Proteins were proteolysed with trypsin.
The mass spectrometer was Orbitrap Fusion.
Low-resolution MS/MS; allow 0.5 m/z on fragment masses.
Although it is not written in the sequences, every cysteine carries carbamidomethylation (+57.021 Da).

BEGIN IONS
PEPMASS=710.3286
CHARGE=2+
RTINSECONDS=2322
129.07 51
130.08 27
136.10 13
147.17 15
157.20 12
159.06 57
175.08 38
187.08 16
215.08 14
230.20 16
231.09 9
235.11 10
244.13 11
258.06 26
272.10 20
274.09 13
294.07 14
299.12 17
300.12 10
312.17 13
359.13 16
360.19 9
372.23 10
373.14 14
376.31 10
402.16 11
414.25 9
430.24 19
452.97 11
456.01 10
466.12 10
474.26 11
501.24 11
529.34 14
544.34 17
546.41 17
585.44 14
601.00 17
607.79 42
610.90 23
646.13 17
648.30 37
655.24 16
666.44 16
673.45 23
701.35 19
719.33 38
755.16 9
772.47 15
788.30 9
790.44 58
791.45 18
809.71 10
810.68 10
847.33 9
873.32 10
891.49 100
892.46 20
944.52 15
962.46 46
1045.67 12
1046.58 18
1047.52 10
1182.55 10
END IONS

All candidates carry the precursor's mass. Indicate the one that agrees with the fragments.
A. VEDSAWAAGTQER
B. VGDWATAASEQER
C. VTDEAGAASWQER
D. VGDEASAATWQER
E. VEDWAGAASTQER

B, VGDWATAASEQER. Matched b and y fragment ions: 1 for A, 12 for B, 3 for C, 7 for D and 2 for E.

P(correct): 99%
Assignments: 129.07 is a2+ | 157.20 is b2+ | 159.06 is immonium W | 175.08 is y1+ | 244.13 is a3+ | 272.10 is b3+ | 414.25 is y3-H2O+ | 430.24 is a4+ | 501.24 is a5+ | 529.34 is b5+ | 648.30 is y5+ | 719.33 is y6+ | 790.44 is y7+ | 791.45 is y7+ 13C | 891.49 is y8+ | 892.46 is y8+ 13C | 962.46 is y9+